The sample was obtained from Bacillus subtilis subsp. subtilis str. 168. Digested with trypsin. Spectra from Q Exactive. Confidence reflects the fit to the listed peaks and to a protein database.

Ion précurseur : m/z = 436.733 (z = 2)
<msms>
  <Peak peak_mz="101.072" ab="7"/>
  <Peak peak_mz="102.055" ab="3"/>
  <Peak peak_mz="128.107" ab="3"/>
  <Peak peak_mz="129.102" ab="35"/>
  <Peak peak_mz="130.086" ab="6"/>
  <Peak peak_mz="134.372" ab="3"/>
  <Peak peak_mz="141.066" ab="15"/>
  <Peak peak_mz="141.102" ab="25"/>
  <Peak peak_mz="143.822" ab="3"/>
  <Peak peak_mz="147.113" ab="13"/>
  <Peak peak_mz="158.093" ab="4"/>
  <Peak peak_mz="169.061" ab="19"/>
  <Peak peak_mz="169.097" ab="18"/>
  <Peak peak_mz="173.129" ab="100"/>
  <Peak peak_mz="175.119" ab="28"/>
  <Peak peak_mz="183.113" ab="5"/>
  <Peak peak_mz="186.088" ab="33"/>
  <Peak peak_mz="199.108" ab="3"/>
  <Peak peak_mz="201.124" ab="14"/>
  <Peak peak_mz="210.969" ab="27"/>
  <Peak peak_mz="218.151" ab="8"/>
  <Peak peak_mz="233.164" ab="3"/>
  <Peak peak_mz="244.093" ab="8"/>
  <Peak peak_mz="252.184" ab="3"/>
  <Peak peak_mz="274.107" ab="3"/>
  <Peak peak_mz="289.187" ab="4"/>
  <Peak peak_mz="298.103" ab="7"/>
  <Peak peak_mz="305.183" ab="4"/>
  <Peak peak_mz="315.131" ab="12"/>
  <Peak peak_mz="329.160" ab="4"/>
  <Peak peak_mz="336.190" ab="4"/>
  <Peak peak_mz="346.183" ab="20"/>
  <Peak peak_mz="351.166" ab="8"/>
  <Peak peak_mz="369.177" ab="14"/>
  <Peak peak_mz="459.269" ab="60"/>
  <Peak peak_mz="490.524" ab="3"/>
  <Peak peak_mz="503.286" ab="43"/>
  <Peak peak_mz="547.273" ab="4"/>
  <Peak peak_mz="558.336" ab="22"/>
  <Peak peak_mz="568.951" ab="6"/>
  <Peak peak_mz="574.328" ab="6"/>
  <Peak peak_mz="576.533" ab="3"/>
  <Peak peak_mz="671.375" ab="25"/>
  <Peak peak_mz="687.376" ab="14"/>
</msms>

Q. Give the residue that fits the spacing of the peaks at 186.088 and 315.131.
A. Gap 129.043: glutamate (E), residue mass 129.043.

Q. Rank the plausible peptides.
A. ANEVIGNR
Assignment confidence: 99%
Not ruled out: n/a

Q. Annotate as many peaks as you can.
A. {"175.119": "y1", "346.183": "y3", "459.269": "y4", "558.336": "y5", "687.376": "y6", "186.088": "b2", "315.131": "b3", "329.160": "y3-NH3", "169.061": "b2-NH3", "298.103": "b3-NH3", "158.093": "a2", "102.055": "imm E"}

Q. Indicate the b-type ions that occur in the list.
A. b2 and b3.

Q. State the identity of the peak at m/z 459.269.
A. The ion y4 accounts for m/z 459.269: the last 4 residues (IGNR), charge 1+.

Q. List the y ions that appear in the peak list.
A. y1, y3, y4, y5 and y6.

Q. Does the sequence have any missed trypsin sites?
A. None.